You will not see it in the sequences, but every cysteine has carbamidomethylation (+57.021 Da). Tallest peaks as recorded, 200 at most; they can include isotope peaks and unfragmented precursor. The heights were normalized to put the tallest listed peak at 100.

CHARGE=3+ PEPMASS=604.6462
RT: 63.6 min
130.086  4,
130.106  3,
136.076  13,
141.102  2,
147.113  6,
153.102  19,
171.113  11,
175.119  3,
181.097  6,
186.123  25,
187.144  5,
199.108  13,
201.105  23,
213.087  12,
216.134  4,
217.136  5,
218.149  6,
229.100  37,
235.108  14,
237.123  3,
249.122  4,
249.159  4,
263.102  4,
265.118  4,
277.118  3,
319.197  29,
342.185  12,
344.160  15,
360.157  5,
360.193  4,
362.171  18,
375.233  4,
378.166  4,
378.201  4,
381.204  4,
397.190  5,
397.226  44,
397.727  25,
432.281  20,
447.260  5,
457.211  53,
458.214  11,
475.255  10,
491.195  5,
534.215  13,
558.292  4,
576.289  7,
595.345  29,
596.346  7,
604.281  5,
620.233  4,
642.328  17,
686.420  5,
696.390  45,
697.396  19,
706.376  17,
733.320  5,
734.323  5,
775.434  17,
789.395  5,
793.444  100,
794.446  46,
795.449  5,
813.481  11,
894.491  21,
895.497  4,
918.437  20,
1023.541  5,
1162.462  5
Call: GKPMLDFETPTYITAK
Est. probability: 99%
Modified residues: none
Chemical formula: C83H130N18O25S
Bond coverage: 11 of 15
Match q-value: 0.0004
Measured neutral mass: 1810.917 Da
Peak assignments: 147.113 [y1] | 218.149 [y2] | 319.197 [y3] | 432.281 [y4] | 595.345 [y5] | 696.390 [y6] | 793.444 [y7] | 397.226 [y7^2] | 894.491 [y8] | 1023.541 [y9] | 186.123 [b2] | 642.328 [b6] | 789.395 [b7] | 918.437 [b8] | 130.086 [y1-17] | 775.434 [y7-18] | 397.190 [b4-17] | 171.113 [internal-TP-28] | 181.097 [internal-TP-18] | 199.108 [internal-TP] | 201.105 [internal-PM-28] | 229.100 [internal-PM] | 235.108 [internal-DF-28] | 237.123 [internal-TY-28] | 249.122 [internal-FE-28] | 263.102 [internal-DF] | 265.118 [internal-TY] | 277.118 [internal-FE] | 342.185 [internal-PML] | 344.160 [internal-PTY-18] | 360.157 [internal-MLD] | 360.193 [internal-TYI-18] | 362.171 [internal-PTY] | 378.166 [internal-FET] | 378.201 [internal-TYI] | 457.211 [internal-PMLD] | 475.255 [internal-PTYI] | 604.281 [internal-PMLDF] | 733.320 [internal-PMLDFE] | 136.076 [Y immonium] | 397.727 [y7^2 iso1] | 458.214 [internal-PMLD iso1] | 596.346 [y5 iso1] | 697.396 [y6 iso1] | 734.323 [internal-PMLDFE iso1] | 794.446 [y7 iso1] | 795.449 [y7 iso2] | 895.497 [y8 iso1]

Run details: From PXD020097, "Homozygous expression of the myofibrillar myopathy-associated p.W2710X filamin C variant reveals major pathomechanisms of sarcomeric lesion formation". organism=Mus musculus. The proteins underwent trypsin digestion. Spectra from Q Exactive.